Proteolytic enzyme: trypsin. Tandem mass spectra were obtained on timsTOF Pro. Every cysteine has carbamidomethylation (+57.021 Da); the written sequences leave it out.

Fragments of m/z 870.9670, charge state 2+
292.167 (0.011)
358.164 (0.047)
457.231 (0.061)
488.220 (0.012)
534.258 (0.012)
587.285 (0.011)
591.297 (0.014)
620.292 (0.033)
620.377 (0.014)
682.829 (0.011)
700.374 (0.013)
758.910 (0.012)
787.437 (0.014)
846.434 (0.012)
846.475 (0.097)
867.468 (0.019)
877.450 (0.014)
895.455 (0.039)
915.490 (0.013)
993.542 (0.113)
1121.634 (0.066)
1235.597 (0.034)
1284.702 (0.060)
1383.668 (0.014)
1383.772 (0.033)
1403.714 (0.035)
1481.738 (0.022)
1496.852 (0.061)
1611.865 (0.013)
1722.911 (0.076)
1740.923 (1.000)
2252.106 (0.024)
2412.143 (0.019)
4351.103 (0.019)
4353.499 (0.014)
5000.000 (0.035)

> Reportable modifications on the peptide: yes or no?
None to report.

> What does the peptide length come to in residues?
It contains 14 residues.

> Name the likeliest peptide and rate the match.
* EDLVYKFPENFVLK 99%

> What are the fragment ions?
m/z 620.377: y_5
m/z 846.475: y_7
m/z 993.542: y_8
m/z 1121.634: y_9
m/z 1284.702: y_10
m/z 1383.772: y_11
m/z 1496.852: y_12
m/z 1611.865: y_13
m/z 358.164: b_3
m/z 457.231: b_4
m/z 620.292: b_5
m/z 895.455: b_7
m/z 1235.597: b_10
m/z 1481.738: b_12
m/z 877.450: b_7-H2O
m/z 682.829: b_11-H2O^2
m/z 867.468: a_7
m/z 1740.923: precursor
m/z 587.285: PENFV internal

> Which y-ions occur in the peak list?
y5, y7, y8, y9, y10, y11, y12 and y13.

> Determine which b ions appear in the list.
b3, b4, b5, b7, b10 and b12.

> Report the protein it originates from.
Uncharacterized protein (EDS130_LOCUS13029, A0A814DZV9, Adineta ricciae), residues 278 to 291.